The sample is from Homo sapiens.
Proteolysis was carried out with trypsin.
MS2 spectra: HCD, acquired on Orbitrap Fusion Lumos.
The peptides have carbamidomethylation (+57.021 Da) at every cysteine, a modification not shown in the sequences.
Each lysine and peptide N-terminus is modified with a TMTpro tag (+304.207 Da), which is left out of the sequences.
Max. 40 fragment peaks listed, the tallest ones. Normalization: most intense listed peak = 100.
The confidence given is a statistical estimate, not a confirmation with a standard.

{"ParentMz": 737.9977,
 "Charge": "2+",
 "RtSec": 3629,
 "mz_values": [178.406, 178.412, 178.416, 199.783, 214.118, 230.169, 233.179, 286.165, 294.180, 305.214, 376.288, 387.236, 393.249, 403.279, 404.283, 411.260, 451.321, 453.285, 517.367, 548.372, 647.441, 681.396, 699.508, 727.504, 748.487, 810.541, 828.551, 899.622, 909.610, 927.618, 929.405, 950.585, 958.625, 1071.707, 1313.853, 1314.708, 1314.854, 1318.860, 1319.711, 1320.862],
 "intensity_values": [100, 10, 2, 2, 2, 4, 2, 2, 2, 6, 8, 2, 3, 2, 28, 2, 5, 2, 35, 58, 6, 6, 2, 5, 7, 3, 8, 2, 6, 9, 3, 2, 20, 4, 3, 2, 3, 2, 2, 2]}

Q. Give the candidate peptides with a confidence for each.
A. VLPITVPK, probability 0.99

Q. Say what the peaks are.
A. 305.21 is tag ion, 376.29 is a1, 404.28 is b1, 411.26 is int PITV, 451.32 is y1, 517.37 is b2, 548.37 is y2, 647.44 is y3, 699.51 is a4, 727.50 is b4, 748.49 is y4, 810.54 is b5-H2O, 828.55 is b5, 899.62 is a6, 909.61 is b6-H2O, 927.62 is b6, 958.63 is y6, 1071.71 is y7

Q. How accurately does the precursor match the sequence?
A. A theoretical m/z of 737.9963 puts the error at +1.9 ppm.

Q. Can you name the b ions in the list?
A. b1, b2, b4, b5 and b6.